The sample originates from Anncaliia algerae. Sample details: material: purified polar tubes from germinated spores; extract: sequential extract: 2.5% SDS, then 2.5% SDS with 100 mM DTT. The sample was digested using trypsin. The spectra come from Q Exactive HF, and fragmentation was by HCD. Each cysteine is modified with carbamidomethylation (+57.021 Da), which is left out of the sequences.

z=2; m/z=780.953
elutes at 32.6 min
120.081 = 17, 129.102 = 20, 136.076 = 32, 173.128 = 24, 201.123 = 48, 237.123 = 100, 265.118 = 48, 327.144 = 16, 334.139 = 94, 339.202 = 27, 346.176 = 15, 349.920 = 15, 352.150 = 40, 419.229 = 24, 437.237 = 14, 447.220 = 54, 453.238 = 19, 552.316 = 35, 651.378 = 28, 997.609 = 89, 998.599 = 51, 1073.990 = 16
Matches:
#1 TYSIVPLQNVVISK, 60%
Ion assignments: 129.102 (y1-H2O), 136.076 (immonium Y), 173.128 (internal-SI-CO), 201.123 (internal-SI), 237.123 (a2), 265.118 (b2), 334.139 (b3-H2O), 339.202 (internal-PLQ), 352.150 (b3), 447.220 (b4-H2O), 552.316 (internal-PLQNV), 651.378 (internal-PLQNVV), 997.609 (y9)